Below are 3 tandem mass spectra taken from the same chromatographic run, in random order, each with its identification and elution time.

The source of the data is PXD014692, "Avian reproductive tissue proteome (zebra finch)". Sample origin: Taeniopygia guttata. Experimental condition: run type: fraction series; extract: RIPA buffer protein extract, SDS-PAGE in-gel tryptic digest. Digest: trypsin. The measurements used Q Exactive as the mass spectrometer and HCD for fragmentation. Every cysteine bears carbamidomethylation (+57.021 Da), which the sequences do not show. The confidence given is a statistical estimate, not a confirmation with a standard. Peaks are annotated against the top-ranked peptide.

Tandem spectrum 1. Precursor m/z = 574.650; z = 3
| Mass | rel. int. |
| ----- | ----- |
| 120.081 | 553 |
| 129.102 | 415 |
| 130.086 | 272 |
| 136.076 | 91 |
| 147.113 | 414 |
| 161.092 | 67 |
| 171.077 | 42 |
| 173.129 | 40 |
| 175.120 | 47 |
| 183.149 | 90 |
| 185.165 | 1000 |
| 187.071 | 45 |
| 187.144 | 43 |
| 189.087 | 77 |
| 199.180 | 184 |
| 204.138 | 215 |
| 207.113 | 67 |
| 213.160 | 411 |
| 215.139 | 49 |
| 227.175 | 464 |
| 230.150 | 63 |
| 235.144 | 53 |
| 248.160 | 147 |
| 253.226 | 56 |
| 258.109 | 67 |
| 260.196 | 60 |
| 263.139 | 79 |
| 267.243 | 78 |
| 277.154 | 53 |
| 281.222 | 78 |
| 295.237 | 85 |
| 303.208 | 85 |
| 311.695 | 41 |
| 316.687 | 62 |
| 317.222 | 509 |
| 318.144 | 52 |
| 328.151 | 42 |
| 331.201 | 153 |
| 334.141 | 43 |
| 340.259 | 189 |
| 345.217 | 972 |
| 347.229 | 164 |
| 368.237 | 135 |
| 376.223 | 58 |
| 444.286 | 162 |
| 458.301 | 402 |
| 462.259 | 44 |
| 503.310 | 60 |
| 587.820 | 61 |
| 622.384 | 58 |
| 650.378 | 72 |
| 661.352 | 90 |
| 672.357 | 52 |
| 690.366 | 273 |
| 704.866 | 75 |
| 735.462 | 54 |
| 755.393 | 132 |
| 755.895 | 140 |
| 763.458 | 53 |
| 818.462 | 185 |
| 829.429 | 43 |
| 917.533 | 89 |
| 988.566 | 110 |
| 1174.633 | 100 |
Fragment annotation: 147.113 [y1], 260.196 [y2], 347.229 [y3], 462.259 [y4], 690.366 [y6], 818.462 [y7], 917.533 [y8], 988.566 [y9], 1174.633 [y11], 587.820 [y11^2], 661.352 [y12^2], 704.866 [y13^2], 755.393 [y14^2], 213.160 [b2], 129.102 [y1-18], 130.086 [y1-17], 672.357 [y6-18], 185.165 [a2], 161.092 [int. TS-28], 171.077 [int. TS-18], 187.071 [int. GE], 187.144 [int. LT-28], 189.087 [int. TS], 215.139 [int. LT], 258.109 [int. GEA], 334.141 [int. FGE], 120.081 [imm F], 755.895 [y14^2 M+1]
Proposed sequence: VLTSFGEAVKN[Deamidated]LDSIK
Confidence: almost certain, 98%
Retention time: 164.2 min

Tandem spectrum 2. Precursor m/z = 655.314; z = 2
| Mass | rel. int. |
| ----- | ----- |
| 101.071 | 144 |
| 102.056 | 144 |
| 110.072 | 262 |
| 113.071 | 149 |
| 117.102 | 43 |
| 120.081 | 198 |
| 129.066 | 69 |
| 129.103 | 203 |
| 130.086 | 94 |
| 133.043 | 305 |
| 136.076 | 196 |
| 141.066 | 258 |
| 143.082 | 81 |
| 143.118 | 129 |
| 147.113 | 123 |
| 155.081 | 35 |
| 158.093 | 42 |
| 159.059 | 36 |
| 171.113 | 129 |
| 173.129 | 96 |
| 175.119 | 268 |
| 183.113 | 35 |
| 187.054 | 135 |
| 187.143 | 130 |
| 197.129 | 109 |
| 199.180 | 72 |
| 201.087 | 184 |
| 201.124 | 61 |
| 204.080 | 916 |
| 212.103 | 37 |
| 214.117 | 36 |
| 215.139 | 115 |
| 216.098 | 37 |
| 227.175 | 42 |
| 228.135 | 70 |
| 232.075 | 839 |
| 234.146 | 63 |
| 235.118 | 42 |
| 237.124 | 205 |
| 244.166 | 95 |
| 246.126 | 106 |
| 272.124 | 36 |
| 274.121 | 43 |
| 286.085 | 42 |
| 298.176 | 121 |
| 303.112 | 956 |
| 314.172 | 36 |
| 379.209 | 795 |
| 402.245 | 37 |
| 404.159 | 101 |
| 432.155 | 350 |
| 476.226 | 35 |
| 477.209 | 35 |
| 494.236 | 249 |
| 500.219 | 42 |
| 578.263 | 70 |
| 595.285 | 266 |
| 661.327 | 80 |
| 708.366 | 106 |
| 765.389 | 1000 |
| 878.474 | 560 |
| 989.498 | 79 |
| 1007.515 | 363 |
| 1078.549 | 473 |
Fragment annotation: 175.119 [y1], 379.209 [y3], 494.236 [y4], 595.285 [y5], 708.366 [y6], 765.389 [y7], 878.474 [y8], 1007.515 [y9], 1078.549 [y10], 232.075 [b2], 303.112 [b3], 432.155 [b4], 158.093 [y1-17], 476.226 [y4-18], 477.209 [y4-17], 578.263 [y5-17], 989.498 [y9-18], 133.043 [a1], 204.080 [a2], 404.159 [a4], 143.082 [int. AA], 143.118 [int. LG-28], 171.113 [int. LG], 187.143 [int. LT-28], 197.129 [int. LT-18], 201.087 [int. AE], 215.139 [int. LT], 272.124 [int. AAE], 314.172 [int. AEL], 102.056 [imm E], 120.081 [imm F]
Proposed sequence: CAAELGLTN[Deamidated]GFR
Confidence: almost certain, 99%
Retention time: 91.9 min

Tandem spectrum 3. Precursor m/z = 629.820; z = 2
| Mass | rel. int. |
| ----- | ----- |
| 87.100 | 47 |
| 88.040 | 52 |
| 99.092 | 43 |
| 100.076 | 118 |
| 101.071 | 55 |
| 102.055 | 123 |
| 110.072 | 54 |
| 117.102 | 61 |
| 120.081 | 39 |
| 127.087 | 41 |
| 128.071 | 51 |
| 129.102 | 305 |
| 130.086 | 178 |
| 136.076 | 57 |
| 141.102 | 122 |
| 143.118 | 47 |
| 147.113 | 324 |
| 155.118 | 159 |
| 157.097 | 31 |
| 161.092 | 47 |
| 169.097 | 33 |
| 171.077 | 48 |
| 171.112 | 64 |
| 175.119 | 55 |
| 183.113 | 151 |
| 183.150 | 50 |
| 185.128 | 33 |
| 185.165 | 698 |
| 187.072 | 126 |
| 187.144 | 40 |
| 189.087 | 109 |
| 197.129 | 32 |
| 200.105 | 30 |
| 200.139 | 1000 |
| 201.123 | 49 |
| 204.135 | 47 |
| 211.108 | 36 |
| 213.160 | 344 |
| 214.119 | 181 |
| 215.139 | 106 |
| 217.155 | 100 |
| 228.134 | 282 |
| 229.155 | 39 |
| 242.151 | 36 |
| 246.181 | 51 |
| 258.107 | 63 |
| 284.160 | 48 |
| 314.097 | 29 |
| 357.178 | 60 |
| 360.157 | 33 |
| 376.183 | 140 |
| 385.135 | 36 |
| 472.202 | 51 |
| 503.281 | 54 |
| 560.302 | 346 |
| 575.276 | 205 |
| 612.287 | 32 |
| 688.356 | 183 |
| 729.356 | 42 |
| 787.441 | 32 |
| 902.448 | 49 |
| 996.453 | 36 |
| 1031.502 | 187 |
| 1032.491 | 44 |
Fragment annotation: 147.113 [y1], 204.135 [y2], 376.183 [y4], 575.276 [y6], 688.356 [y7], 787.441 [y8], 902.448 [y9], 1031.502 [y10], 228.134 [b2], 357.178 [b3], 472.202 [b4], 129.102 [y1-18], 130.086 [y1-17], 211.108 [b2-17], 200.139 [a2], 88.040 [imm D], 101.071 [imm Q], 102.055 [imm E]
Proposed sequence: NIEDVIAQGN[Deamidated]GK
Confidence: highly likely, 95%
Retention time: 62.8 min